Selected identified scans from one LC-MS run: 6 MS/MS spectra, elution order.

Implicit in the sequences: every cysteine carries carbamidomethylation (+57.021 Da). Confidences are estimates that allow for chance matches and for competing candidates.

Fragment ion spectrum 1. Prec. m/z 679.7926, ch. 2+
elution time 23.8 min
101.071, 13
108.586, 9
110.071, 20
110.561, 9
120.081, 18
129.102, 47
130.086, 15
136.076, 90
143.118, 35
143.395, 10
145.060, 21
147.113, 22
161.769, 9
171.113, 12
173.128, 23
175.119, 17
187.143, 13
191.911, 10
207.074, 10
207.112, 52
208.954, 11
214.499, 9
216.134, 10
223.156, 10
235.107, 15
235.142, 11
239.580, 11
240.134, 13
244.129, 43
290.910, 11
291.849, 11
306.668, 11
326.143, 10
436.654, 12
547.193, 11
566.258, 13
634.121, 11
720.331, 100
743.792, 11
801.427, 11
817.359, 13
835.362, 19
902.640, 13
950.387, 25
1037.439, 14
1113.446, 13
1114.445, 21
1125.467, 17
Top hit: SFSGYGGHGMSSGK, probability 90%
Bond coverage: 5 of 13 | From protein: Keratin, type II cytoskeletal 8-like (LOC115583920, A0A671XHD7) | Neutral mass: 1357.571 Da
Peak identities:
mz,ion
110.071,imm H
120.081,imm F
129.102,y1-H2O
130.086,y1-NH3
136.076,imm Y
147.113,y1
207.112,a2
235.107,b2
566.258,y6
817.359,y9
1037.439,y11

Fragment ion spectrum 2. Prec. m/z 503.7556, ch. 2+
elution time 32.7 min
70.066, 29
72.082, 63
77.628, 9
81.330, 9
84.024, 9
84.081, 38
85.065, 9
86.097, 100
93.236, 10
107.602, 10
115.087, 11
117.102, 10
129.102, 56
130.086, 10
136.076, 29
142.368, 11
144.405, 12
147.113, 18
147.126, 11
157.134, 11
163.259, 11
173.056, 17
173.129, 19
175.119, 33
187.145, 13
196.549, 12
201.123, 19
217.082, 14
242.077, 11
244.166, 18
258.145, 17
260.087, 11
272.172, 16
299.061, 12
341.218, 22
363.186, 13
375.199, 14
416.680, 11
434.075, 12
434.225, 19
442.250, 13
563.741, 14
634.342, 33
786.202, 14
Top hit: DGSISIASEK, probability 99%
Bond coverage: 6 of 9 | From protein: Succinyl-CoA:3-ketoacid-coenzyme A transferase (OXCT2, A0A671V3I3) | Neutral mass: 1005.497 Da
Peak identities:
mz,ion
84.081,imm K-NH3
86.097,imm L/I
129.102,y1-H2O
130.086,y1-NH3
147.113,y1
173.056,b2
242.077,b3-H2O
258.145,y2-H2O
260.087,b3
363.186,y3
434.225,y4
634.342,y6

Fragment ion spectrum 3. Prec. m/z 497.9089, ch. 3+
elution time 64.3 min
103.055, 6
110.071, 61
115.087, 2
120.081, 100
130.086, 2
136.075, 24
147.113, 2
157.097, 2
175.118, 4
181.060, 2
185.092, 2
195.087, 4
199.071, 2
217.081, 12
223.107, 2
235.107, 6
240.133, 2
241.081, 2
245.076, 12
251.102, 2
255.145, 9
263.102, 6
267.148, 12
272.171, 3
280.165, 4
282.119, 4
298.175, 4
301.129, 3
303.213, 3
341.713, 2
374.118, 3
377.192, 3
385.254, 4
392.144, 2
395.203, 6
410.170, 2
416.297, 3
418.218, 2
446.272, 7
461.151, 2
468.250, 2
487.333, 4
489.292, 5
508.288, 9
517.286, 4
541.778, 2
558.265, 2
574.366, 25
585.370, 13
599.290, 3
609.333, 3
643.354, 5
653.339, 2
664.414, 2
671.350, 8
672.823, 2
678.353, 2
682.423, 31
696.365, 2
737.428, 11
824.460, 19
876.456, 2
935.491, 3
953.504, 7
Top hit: FFDEESYSALRK, probability 99%
Bond coverage: 11 of 11 | From protein: Translocon-associated protein subunit delta (SSR4, A0A671XPW9) | Neutral mass: 1490.705 Da
Peak identities:
mz,ion
120.081,imm F
130.086,y1-NH3
136.075,imm Y
147.113,y1
199.071,ES-H2O internal
217.081,ES internal
223.107,SY-CO internal
235.107,FD-CO internal
245.076,DE internal
251.102,SY internal
263.102,FD internal
267.148,a2
303.213,y2
374.118,DEE internal
392.144,FDE internal
410.170,b3
416.297,y3
461.151,DEES internal
468.250,y8-H2O²⁺
487.333,y4
541.778,y9²⁺
574.366,y5
599.290,y10²⁺
672.823,y11²⁺
737.428,y6
824.460,y7
935.491,y8-H2O
953.504,y8
Likely interfering peptide: HGSIIYHPSLLPR, 3+, precursor 497.28. Ions: y1 175.118, b2 195.087, y2 272.171, b3 282.119, y3 385.254, b4 395.203, b5 508.288, y5 585.370, b6 671.350, y6 682.423

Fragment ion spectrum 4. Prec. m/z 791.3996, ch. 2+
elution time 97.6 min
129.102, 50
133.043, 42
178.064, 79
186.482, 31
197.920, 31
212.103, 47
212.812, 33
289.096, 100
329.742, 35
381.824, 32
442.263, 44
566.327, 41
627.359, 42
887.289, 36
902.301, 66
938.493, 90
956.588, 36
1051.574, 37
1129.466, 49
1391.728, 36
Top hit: CQLEISFNTLQTK, probability 90%
Bond coverage: 3 of 12 | From protein: Actinin alpha 4 (ACTN4, A0A671W9K9) | Neutral mass: 1580.785 Da
Peak identities:
mz,ion
129.102,y1-H2O
133.043,a1
289.096,b2
938.493,y8
1051.574,y9

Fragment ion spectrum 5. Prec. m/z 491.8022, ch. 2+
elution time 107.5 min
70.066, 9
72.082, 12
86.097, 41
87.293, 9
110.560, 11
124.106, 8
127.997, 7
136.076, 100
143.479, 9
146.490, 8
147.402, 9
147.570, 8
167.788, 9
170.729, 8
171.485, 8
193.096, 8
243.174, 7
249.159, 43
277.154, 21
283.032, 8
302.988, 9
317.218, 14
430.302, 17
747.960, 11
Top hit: YLYILLGK, probability 90%
Bond coverage: 3 of 7 | From protein: Solute carrier family 2 member 2 (SLC2A2, A0A671YTL9) | Neutral mass: 981.590 Da
Peak identities:
mz,ion
86.097,imm L/I
136.076,imm Y
249.159,a2
277.154,b2
317.218,y3
430.302,y4

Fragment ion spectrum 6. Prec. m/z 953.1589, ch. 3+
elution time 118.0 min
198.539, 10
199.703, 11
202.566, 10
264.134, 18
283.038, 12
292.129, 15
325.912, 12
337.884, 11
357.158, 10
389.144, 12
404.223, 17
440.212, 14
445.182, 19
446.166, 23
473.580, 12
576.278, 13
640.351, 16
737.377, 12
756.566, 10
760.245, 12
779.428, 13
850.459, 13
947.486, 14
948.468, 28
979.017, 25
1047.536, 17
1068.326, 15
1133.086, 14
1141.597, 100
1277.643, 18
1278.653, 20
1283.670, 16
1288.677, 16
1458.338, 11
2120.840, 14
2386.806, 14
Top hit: QYNGIPLDGRPMNIQLVTSQIDTQR, probability 90%
Bond coverage: 7 of 24 | From protein: Aly/REF export factor (ALYREF, A0A671YM08) | Neutral mass: 2856.455 Da
Peak identities:
mz,ion
264.134,a2
292.129,b2
389.144,b3-NH3
404.223,y3
445.182,b4-H2O
446.166,b4-NH3
576.278,b5
947.486,prec-NH3³⁺
948.468,y8
979.017,y17²⁺
1047.536,y9
1133.086,y20-NH3²⁺
1141.597,y20²⁺
1283.670,y23²⁺
1288.677,y11

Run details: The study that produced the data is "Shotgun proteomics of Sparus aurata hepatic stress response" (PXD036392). Species: Sparus aurata. Conditions of this sample: material: liver; trial: overcrowding; time: 54 days. Enzyme used for proteolysis: trypsin. Measured on Q Exactive.